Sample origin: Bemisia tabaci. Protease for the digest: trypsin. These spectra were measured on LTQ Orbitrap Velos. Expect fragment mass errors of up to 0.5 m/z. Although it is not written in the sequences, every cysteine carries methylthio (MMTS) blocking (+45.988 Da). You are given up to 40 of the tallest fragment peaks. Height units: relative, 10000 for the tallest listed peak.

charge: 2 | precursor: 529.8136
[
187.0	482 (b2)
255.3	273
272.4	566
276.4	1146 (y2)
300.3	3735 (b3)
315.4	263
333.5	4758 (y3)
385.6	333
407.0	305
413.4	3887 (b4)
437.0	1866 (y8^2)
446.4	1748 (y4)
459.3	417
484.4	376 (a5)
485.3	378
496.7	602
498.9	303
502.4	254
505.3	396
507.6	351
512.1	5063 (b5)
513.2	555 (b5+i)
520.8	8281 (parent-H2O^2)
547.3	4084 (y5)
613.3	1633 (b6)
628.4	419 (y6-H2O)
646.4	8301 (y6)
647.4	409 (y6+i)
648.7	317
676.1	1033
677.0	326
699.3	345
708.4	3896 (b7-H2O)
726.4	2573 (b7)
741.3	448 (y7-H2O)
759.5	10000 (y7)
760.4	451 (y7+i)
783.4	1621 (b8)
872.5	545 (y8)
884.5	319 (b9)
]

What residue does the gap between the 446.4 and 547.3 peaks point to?
Difference 100.9, in line with threonine (T) (residue mass 101.0).

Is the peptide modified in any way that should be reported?
No modifications to list.

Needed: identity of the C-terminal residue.
Arginine, R.

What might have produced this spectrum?
DAIIVTLGTR [0.99]

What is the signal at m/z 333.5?
Assignment for m/z 333.5: y3, i.e. the last 3 residues (GTR), charge 1+.

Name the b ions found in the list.
b2, b3, b4, b5, b6, b7, b8 and b9.

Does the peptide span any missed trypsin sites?
Zero.